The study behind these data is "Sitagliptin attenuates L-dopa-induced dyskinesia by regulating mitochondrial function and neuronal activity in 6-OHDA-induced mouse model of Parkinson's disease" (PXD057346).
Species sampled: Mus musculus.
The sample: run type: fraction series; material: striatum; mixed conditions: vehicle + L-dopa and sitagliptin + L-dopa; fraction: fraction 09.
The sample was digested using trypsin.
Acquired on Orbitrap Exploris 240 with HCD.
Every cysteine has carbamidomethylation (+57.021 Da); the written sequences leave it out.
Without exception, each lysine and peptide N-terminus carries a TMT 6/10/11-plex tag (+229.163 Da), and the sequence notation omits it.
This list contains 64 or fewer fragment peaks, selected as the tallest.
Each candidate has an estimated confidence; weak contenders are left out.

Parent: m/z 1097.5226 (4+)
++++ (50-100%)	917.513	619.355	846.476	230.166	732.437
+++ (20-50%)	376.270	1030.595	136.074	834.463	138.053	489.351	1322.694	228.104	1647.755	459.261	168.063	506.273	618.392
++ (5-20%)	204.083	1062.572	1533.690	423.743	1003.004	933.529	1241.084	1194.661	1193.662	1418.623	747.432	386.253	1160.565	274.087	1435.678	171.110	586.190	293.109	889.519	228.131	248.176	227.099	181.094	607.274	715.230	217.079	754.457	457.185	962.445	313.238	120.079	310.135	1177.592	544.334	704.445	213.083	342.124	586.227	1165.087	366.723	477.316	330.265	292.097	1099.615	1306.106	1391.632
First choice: FEIINAIYEPTEEECEWKPDEEDEVSEELK
Confidence: near certain
Alternatives: n/a
Modifications: only the fixed ones | Monoisotopic mass: 4386.1233 Da | Error: -14.1 ppm | Explained intensity: 73% | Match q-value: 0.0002 | Taxon: Mus musculus
Interpreted peaks: 376.27 (y1) | 489.35 (y2) | 618.39 (y3) | 747.43 (y4) | 834.46 (y5) | 933.53 (y6) | 1062.57 (y7) | 1177.59 (y8) | 1435.68 (y10) | 1647.76 (y12) | 1003.00 (y13(2+)) | 1160.57 (y15(2+)) | 506.27 (b2) | 619.36 (b3) | 732.44 (b4) | 846.48 (b5) | 917.51 (b6) | 1030.60 (b7) | 1193.66 (b8) | 1322.69 (b9) | 704.45 (a4) | 889.52 (a6) | 213.08 (int. PD) | 217.08 (int. SE) | 227.10 (int. EP) | 228.13 (int. IN) | 293.11 (int. YE) | 342.12 (int. PDE) | 457.19 (int. EPTE) | 544.33 (int. WK) | 586.19 (int. PDEED) | 586.23 (int. PTEEE) | 715.23 (int. PDEEDE) | 120.08 (Imm-F) | 136.07 (Imm-Y) | 230.17 (intact tag) | 1194.66 (b8 13C)